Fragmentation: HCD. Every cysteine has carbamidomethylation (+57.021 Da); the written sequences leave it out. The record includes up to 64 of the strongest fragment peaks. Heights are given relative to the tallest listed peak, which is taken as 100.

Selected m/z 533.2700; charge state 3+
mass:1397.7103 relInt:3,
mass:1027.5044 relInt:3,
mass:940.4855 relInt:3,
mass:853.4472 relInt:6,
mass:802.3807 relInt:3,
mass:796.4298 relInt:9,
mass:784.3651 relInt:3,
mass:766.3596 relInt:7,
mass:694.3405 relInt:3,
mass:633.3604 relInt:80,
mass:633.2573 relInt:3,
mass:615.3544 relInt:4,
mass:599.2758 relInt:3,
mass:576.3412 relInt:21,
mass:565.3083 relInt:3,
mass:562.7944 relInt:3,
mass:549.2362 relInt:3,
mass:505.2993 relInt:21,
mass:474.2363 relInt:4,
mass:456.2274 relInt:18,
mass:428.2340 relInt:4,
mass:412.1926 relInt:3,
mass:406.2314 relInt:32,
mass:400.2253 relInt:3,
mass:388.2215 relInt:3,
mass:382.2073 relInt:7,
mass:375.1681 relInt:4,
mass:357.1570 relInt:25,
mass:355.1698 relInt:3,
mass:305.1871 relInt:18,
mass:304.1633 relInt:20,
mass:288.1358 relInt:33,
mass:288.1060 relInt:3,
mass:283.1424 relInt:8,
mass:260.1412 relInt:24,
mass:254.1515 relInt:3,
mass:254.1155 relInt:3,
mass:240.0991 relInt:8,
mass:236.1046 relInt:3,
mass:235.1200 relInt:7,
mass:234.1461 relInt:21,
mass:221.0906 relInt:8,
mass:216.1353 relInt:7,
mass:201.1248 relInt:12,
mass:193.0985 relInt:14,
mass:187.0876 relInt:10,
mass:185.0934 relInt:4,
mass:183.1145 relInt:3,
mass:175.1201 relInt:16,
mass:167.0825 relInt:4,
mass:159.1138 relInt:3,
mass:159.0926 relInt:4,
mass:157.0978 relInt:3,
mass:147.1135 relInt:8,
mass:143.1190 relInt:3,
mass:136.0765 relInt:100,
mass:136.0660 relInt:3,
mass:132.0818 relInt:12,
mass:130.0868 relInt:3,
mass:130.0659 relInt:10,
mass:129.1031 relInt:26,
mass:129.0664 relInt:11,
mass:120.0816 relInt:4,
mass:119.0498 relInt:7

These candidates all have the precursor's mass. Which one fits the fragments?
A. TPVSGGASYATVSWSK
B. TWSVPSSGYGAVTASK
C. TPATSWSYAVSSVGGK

Option: B; peptide: TWSVPSSGYGAVTASK.

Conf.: 0.99
Annotation: 147.1135 y1, 234.1461 y2, 305.1871 y3, 406.2314 y4, 505.2993 y5, 576.3412 y6, 633.3604 y7, 796.4298 y8, 853.4472 y9, 940.4855 y10, 1027.5044 y11, 288.1358 b2, 375.1681 b3, 474.2363 b4, 802.3807 b8, 129.1031 y1-H2O, 130.0868 y1-NH3, 216.1353 y2-H2O, 388.2215 y4-H2O, 615.3544 y7-H2O, 357.1570 b3-H2O, 456.2274 b4-H2O, 784.3651 b8-H2O, 260.1412 a2, 129.0664 internal GA, 157.0978 internal PS-CO, 167.0825 internal PS-H2O, 183.1145 internal VT-H2O, 185.0934 internal PS, 201.1248 internal VT, 549.2362 internal PSSGYG, 136.0765 imm Y, 159.0926 imm W